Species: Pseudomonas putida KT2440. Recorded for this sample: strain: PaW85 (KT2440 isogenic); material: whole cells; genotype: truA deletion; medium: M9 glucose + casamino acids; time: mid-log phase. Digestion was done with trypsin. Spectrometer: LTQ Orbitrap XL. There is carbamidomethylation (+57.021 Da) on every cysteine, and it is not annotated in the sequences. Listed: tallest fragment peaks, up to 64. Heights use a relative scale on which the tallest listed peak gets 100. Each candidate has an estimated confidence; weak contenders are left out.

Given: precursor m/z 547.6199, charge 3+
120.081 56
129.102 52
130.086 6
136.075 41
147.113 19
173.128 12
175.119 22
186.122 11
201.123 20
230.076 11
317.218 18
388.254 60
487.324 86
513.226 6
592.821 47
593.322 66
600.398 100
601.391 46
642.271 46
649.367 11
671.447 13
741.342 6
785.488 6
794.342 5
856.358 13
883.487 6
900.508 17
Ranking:
1) SPGGVDEVDNALVAGLK (50%)
2) SPGGVDEVDNALVAGIK (50%)
Observed mass: 1639.838 Da
Annotation (first sequence):
129.102	y(1)-H2O
130.086	y(1)-NH3
147.113	y(1)
230.076	int. DN
317.218	y(3)
388.254	y(4)
487.324	y(5)
513.226	b(6)
600.398	y(6)
642.271	b(7)
671.447	y(7)
741.342	b(8)
785.488	y(8)
856.358	b(9)
883.487	y(9)-NH3
900.508	y(9)